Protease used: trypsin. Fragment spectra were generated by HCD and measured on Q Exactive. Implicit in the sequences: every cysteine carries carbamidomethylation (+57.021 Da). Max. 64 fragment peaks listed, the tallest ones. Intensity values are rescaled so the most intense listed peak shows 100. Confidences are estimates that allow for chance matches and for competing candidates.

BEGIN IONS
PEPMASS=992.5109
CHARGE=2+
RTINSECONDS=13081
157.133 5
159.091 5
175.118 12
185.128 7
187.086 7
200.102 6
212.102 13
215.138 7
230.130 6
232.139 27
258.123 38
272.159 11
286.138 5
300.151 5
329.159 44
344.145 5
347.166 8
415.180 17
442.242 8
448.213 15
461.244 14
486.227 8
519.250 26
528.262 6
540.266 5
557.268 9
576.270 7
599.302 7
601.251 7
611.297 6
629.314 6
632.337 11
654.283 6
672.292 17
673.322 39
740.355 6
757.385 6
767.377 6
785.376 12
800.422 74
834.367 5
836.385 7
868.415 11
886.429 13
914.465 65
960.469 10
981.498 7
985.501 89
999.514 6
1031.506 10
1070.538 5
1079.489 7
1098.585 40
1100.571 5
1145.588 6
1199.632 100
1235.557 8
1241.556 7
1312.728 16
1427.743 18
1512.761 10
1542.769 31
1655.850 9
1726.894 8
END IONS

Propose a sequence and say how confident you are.
AWALDDITLANPALATDGR
Confidence: confident, 99%
Lower-ranked matches: nothing close

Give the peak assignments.
int. AL-CO at 157.133; Imm-W at 159.091; y(1) at 175.118; int. AL at 185.128; int. NP at 212.102; int. IT at 215.138; a(2) at 230.130; y(2) at 232.139; b(2) at 258.123; int. ALD at 300.151; b(3) at 329.159; int. LDD at 344.145; y(3) at 347.166; int. ALDD at 415.180; b(4) at 442.242; y(4) at 448.213; y(5) at 519.250; b(5) at 557.268; y(6) at 632.337; b(6)-H2O at 654.283; b(6) at 672.292; a(7) at 757.385; b(7) at 785.376; y(8) at 800.422; b(8)-H2O at 868.415; b(8) at 886.429; y(9) at 914.465; b(9)-H2O at 981.498; y(10) at 985.501; b(9) at 999.514; b(10) at 1070.538; y(11) at 1098.585; y(12) at 1199.632; y(14) at 1427.743; y(15) at 1542.769; y(16) at 1655.850; y(17) at 1726.894

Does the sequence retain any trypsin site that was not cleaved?
There are none.

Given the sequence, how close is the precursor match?
The error is +0.6 ppm relative to the theoretical m/z of 992.5104.